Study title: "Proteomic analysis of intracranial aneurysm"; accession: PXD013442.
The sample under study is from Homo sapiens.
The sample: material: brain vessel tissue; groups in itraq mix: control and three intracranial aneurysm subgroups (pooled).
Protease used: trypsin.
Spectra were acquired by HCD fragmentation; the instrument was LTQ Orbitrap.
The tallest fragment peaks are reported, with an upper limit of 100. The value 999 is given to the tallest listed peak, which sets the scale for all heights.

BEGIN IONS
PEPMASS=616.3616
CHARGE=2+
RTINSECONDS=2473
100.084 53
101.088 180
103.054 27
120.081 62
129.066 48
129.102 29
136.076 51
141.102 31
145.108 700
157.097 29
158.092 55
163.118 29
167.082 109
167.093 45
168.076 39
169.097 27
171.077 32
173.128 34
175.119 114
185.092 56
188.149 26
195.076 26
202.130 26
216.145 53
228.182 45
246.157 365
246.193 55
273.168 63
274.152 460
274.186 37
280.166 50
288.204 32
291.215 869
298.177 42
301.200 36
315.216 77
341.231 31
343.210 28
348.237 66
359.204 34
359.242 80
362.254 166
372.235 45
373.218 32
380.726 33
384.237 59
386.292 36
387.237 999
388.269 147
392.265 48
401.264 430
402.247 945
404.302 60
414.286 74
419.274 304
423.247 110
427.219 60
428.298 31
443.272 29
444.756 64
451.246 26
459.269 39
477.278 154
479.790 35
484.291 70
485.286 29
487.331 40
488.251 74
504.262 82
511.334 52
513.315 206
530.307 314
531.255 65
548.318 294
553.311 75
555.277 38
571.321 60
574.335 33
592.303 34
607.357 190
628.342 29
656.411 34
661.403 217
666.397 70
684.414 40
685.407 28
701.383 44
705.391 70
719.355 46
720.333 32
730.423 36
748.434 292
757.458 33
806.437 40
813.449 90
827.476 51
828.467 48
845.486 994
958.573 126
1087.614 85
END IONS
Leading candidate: [iTRAQ4plex]-ELPSLEQK[iTRAQ4plex]
Probability: 99%
Molecular formula: C49[13C]6H94N12[15N]2O17 | Backbone bonds with an ion: 7 of 7 | Protein: Collagen alpha-3(VI) chain (COL6A3, P12111) | Residues: 1396-1403 | Precursor neutral mass: 1230.709 Da
Identified fragments:
145.11: tag ion
157.10: int PS-CO
167.08: int PS-H2O
185.09: int PS
246.16: a1
274.15: b1
274.19: y1-NH3
280.17: int LPS-H2O
291.22: y1
298.18: int LPS
359.24: a2
387.24: b2
401.26: y2-H2O
402.25: y2-NH3
419.27: y2
423.25: y6 2+
427.22: int PSLE
479.79: y7 2+
484.29: b3
530.31: y3-H2O
548.32: y3
553.31: b4-H2O
555.28: int PSLEQ
571.32: b4
607.36: parent-H2O 2+
661.40: y4
666.40: b5-H2O
730.42: y5-H2O
748.43: y5
813.45: b6
827.48: y6-H2O
828.47: y6-NH3
845.49: y6
958.57: y7